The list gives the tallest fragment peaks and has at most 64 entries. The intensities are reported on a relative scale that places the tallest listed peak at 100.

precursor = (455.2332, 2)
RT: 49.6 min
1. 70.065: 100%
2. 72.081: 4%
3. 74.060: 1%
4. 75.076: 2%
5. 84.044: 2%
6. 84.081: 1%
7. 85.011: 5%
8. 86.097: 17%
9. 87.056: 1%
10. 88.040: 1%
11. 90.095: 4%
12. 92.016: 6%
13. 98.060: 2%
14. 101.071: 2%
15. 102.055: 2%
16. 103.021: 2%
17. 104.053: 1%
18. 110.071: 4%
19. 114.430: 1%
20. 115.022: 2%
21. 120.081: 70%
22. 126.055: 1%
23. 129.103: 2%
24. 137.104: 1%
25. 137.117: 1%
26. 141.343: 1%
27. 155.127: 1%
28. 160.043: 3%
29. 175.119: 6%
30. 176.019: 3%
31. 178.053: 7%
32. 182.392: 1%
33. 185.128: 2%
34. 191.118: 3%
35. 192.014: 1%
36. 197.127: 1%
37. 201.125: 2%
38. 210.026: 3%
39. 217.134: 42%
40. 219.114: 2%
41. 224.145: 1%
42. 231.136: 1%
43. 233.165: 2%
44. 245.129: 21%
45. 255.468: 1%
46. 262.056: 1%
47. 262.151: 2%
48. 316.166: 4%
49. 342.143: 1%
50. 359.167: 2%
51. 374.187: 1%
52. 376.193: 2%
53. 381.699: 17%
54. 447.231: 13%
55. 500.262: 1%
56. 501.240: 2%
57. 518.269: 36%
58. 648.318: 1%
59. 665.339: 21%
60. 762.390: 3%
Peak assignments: 175.119 [y1 +R]; 262.151 [y2 +S]; 376.193 [y3 +N]; 447.231 [y4 +A]; 518.269 [y5 +A]; 665.339 [y6 +F]; 762.390 [y7 +P]; 381.699 [y7^2]; 245.129 [b2 +FP]; 648.318 [b6]; 359.167 [y3-NH3]; 500.262 [y5-H2O]; 501.240 [y5-NH3]; 374.187 [b3-H2O]; 217.134 [a2]; 191.118 [int(FA-CO)]; 219.114 [int(FA)]; 316.166 [int(PFA)]; 70.065 [immonium P]; 87.056 [immonium N]; 120.081 [immonium F]
ID: FPFAANSR
Certainty: near certain
Modifications: none | Matched intensity: 78% | Bond coverage: 7 of 7 | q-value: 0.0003 | Source protein: Dihydrolipoyl dehydrogenase, mitochondrial (DLD, P09622) | Residues: 421-428 | Organism: Homo sapiens | Neutral mass: 908.452 Da

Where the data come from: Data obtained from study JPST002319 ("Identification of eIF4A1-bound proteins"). The sample was taken from Homo sapiens. The study identifies proteins bound to the translation initiation factor eIF4A1 in HEK293 cells. Lysates from unlabelled naive cells and heavy-labelled cells expressing SBP-tagged eIF4A1 were subjected to streptavidin pulldown and pooled for a single SILAC LC-MS/MS analysis. The sample: strain: HEK293; material: cells; extract: streptavidin pulldown; silac mix: light naive cells vs heavy SBP-tagged eIF4A1-expressing cells. Cleavage enzyme: trypsin. Source instrument: Q Exactive.